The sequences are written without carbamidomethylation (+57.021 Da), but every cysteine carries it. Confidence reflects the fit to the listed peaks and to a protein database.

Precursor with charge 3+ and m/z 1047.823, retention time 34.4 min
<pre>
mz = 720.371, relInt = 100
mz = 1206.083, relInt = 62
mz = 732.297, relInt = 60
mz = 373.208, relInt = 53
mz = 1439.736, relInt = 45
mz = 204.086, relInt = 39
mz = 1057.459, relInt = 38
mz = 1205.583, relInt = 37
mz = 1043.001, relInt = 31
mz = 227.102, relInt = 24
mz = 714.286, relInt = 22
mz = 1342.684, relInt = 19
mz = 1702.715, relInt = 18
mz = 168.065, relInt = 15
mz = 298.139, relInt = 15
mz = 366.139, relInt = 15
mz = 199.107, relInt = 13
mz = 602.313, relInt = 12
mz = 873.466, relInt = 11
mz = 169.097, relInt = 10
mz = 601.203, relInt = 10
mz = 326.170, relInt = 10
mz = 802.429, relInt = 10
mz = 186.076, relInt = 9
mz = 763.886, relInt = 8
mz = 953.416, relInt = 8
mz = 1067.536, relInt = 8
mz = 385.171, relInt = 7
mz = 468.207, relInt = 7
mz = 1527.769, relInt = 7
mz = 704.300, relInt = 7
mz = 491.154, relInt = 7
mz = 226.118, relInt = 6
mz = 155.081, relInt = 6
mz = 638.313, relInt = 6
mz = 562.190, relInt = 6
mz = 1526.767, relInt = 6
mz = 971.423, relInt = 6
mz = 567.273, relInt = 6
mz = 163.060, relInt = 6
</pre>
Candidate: SCDGAAGLPEVPAESSSSPPGSEVASLTQPEK
Probability correct: 90%
PTMs: only the fixed ones; Theoretical neutral mass: 3140.4456 Da; Matched intensity: 86%; Backbone bonds with an ion: 11 of 31; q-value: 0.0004; Residues whose order the peaks leave open: S1-A5, G7-L8, P9-V11, P12-S17, P20-V24, S26-L27, T28-Q29, P30-K32
Ion assignments: {"155.08": "int. PG", "169.10": "int. PA", "199.11": "int. PE-CO", "226.12": "int. QP", "227.10": "int. PE", "298.14": "int. PAE", "326.17": "int. PEV", "373.21": "y3", "385.17": "int. PAES", "468.21": "int. PPGSE", "491.15": "b5", "562.19": "b6", "567.27": "int. PPGSEV", "601.20": "b7-H2O", "602.31": "y5", "704.30": "a8", "714.29": "b8-H2O", "720.37": "y14^2", "732.30": "b8", "763.89": "y15^2", "802.43": "y7", "873.47": "y8", "1043.00": "y21^2", "1057.46": "b11", "1205.58": "y24^2", "1206.08": "y24^2 13C", "1342.68": "y13", "1439.74": "y14", "1526.77": "y15", "1527.77": "y15 13C", "1702.72": "b18"}

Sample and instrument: Protease: trypsin. Fragmentation technique: HCD.